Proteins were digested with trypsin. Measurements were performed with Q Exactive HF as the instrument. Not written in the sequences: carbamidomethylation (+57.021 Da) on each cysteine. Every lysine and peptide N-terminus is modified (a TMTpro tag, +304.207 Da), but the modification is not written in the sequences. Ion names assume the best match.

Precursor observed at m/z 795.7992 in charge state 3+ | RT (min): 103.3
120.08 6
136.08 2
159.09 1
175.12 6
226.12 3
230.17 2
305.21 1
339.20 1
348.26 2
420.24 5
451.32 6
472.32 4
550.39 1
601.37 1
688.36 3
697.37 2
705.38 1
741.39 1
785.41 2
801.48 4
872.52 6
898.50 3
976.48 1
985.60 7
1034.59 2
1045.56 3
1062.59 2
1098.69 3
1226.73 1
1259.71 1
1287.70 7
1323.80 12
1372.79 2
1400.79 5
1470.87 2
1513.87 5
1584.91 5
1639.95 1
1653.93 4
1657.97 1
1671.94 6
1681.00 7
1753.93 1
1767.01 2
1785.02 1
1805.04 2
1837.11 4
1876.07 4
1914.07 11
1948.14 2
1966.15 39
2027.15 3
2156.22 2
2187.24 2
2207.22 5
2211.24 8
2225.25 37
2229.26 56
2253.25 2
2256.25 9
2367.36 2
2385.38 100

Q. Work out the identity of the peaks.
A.
ion	m/z
y1 +R	175.12
y4 +LLA	472.32
y5 +E	601.37
y7 +SI	801.48
y8 +A	872.52
y9 +L	985.60
y10 +I	1098.69
y12 +PQ	1323.80
y13 +F	1470.87
y15 +PL	1681.00
y16 +R	1837.11
y17 +E	1966.15
b1 +D	420.24
b3 +ER	705.38
b6 +PLF	1062.59
b8 +PQ	1287.70
b9 +I	1400.79
b10 +L	1513.87
b11 +A	1584.91
b12 +S	1671.94
b13 +I	1785.02
b14 +E	1914.07
b15 +L	2027.15
y17-H2O	1948.14
b3-NH3	688.36
b4-NH3	785.41
b5-NH3	898.50
b6-NH3	1045.56
b12-H2O	1653.93
b13-H2O	1767.01
a6	1034.59
a8	1259.71
a9	1372.79
precursor	2385.38
int. PQ	226.12
int. PQI	339.20
imm(F)	120.08
tag ion	305.21

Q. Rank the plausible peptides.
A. DERPLFPQILASIELLAR, almost certain, 99%

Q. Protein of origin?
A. non-specific serine/threonine protein kinase (Braf, A0ABK0LDY4), residues 772 to 789.

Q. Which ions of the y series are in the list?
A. y1, y4, y5, y7, y8, y9, y10, y12, y13, y15, y16 and y17.

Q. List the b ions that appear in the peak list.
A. b1, b3, b6, b8, b9, b10, b11, b12, b13, b14 and b15.